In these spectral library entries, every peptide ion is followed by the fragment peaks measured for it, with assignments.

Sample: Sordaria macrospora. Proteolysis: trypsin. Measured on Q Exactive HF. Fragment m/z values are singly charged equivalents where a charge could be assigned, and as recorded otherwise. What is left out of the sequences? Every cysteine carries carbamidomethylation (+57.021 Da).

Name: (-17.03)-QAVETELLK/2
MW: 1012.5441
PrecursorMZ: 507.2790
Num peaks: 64
72.0816 70 imm. V
84.0452 6 a1
84.0815 6 imm. K-NH3
86.0972 100 imm. L/I
87.0947 2
101.0711 2 imm. Q
102.0556 13 imm. E
129.0654 3
129.1026 9 y1-H2O
130.0867 12 y1-NH3
147.1132 31 y1
155.0817 9 a2
159.0917 5
170.0603 6
183.0771 8 b2
197.1289 10
199.1807 10 int. LL-CO
201.1238 10 int. VE-CO
213.0873 7 int. ET-H2O
227.1758 4 int. LL
229.1194 12 int. VE
231.0976 9 int. ET
235.1453 2
243.1346 6 int. EL
244.1660 5
245.1661 2
254.1504 20 a3
260.1973 20 y2
263.1389 4
279.1346 64
282.1453 14 b3
301.1891 8
302.1903 17 y5²⁺
310.2142 4
338.2069 13
342.1297 7 int. ETE-H2O
344.1810 13 int. TEL
360.1392 6 int. ETE
373.2831 11 y3
407.2417 2 y7-H2O²⁺
411.1859 2 b4
413.2257 5
414.2248 7
429.2471 2
430.2489 6
431.2505 11
455.2106 5
473.2245 2 int. ETEL
494.2255 2 b5-H2O
502.3260 8 y4
541.2791 2
543.2820 5
558.2896 4
559.2899 9
560.2948 17
561.2967 27
603.3711 41 y5
623.2673 5 b6-H2O
672.3752 9
673.3831 17
674.3818 40
714.4040 21 y6-H2O
732.4164 36 y6
788.4611 5
Confidence in the match: almost certain